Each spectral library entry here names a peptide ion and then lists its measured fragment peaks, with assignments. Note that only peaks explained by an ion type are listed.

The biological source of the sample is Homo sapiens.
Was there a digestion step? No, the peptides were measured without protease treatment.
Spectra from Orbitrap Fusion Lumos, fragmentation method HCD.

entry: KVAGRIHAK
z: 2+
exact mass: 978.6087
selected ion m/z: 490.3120
# ProductMz	Int. %	annotation
752.452	100.0	y(7)
129.102	71.1	y(1)-H2O
851.520	68.4	y(8)
481.799	37.1	precursor-NH3^2
426.264	24.3	y(8)^2
417.258	20.0	b(8)^2
762.472	19.5	b(7)
681.417	13.5	y(6)
481.308	13.2	precursor-H2O^2
218.150	13.0	y(2)
833.509	12.4	b(8)
376.730	9.1	y(7)^2
381.740	8.8	b(7)^2
147.112	7.1	y(1)
Confidence in the match: very high, 99%

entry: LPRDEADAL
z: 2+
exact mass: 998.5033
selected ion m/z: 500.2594
# ProductMz	Int. %	annotation
797.379	100.0	b(7)
868.416	62.5	b(8)
132.102	30.7	y(1)
399.193	20.8	b(7)^2
203.139	16.2	y(2)
684.294	16.0	PRDEAD internal
886.427	11.5	y(8)
682.352	10.7	b(6)
611.315	6.9	b(5)
840.423	5.0	a(8)
187.071	4.9	AD internal
569.269	4.5	PRDEA internal
482.273	3.9	b(4)
159.076	3.4	AD-CO internal
434.710	3.2	b(8)^2
779.367	3.2	b(7)-H2O
654.357	2.7	a(6)
425.707	2.6	b(8)-H2O^2
Confidence in the match: very high, 99%

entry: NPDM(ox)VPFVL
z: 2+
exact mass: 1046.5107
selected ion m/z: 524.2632
# ProductMz	Int. %	annotation
573.234	100.0	b(5)
817.355	66.6	b(7)
132.102	43.2	y(1)
120.081	32.2	F immonium
474.165	29.6	b(4)
231.170	18.1	y(2)
459.191	17.7	PDM(ox)V internal
545.238	17.6	a(5)
556.205	15.9	b(5)-NH3
670.284	14.2	b(6)
916.425	12.2	b(8)
789.361	11.3	a(7)
217.134	10.3	PF-CO internal
360.122	9.5	PDM(ox) internal
753.357	8.2	b(7)-CH4SO
245.128	7.2	PF internal
703.313	6.2	PDM(ox)VPF internal
263.069	5.1	DM(ox) internal
344.196	5.1	VPF internal
800.330	4.9	b(7)-NH3
457.139	4.7	b(4)-NH3
888.427	4.4	a(8)
509.237	3.8	b(5)-CH4SO
Confidence in the match: very high, 99%

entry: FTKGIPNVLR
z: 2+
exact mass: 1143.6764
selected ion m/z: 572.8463
# ProductMz	Int. %	annotation
598.368	100.0	y(5)
768.473	81.6	y(7)
448.787	49.5	y(8)^2
896.571	26.2	y(8)
120.081	23.9	F immonium
519.332	15.9	a(5)
434.243	13.9	b(4)
499.311	13.2	y(9)^2
221.128	12.5	a(2)
547.324	12.1	b(5)
175.119	11.2	y(1)
711.454	10.3	y(6)
Confidence in the match: very high, 99%